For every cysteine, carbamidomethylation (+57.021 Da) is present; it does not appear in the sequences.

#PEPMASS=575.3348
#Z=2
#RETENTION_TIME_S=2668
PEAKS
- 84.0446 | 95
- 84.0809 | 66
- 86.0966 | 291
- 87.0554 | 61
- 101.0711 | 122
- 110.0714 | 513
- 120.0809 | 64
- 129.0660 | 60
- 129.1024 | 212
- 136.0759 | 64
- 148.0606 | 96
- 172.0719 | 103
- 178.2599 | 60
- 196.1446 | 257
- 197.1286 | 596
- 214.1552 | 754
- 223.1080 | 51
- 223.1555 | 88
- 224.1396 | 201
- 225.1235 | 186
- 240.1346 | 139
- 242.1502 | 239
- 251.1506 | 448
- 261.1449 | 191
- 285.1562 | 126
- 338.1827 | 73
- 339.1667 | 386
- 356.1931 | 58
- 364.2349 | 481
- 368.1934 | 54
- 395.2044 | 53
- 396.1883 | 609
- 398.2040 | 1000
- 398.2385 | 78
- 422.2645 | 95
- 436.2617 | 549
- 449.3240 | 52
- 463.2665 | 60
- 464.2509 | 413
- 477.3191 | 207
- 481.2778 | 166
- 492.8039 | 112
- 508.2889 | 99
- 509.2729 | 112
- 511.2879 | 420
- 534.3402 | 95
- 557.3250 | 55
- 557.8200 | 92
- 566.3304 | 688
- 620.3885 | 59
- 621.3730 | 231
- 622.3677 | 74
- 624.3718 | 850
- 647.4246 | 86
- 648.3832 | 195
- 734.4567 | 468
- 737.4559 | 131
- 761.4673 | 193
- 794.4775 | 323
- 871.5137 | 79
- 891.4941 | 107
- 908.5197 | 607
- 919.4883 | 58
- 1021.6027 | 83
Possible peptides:
1) QLNGILLHLE - 99%
Elemental formula: C52H88N14O15
Theoretical neutral mass: 1148.6554 Da
Precursor mass error: -0.3 ppm
Species: Homo sapiens
Precursor neutral mass: 1148.655 Da
Peak labels:
| m/z | ion |
|---|---|
| 84.0446 | Imm-E-H2O |
| 86.0966 | Imm-L/I |
| 87.0554 | Imm-N |
| 101.0711 | a1 |
| 110.0714 | Imm-H |
| 148.0606 | y1 |
| 172.0719 | int. NG |
| 214.1552 | a2 |
| 223.1555 | int. LH-CO |
| 224.1396 | b2-H2O |
| 225.1235 | b2-NH3 |
| 242.1502 | b2 |
| 251.1506 | int. LH |
| 261.1449 | y2 |
| 285.1562 | int. LNG |
| 338.1827 | b3-H2O |
| 339.1667 | b3-NH3 |
| 356.1931 | b3 |
| 364.2349 | int. LLH |
| 395.2044 | b4-H2O |
| 396.1883 | b4-NH3 |
| 398.2040 | y3 |
| 398.2385 | int. LNGI |
| 436.2617 | b8-H2O(2+) |
| 477.3191 | int. ILLH |
| 492.8039 | b9-H2O(2+) |
| 508.2889 | b5-H2O |
| 509.2729 | b5-NH3 |
| 511.2879 | y4 |
| 566.3304 | precursor-H2O(2+) |
| 621.3730 | b6-H2O |
| 624.3718 | y5 |
| 734.4567 | b7-H2O |
| 737.4559 | y6 |
| 794.4775 | y7 |
| 871.5137 | b8-H2O |
| 891.4941 | y8-NH3 |
| 908.5197 | y8 |
| 1021.6027 | y9 |

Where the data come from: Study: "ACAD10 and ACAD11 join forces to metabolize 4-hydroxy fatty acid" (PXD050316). Organism of origin: Homo sapiens. Sample details: material: cell lysate affinity pull-down; extract: anti-HA pull-down. Protease: Glu-C. The measurements used Orbitrap Fusion Lumos as the mass spectrometer and HCD for fragmentation.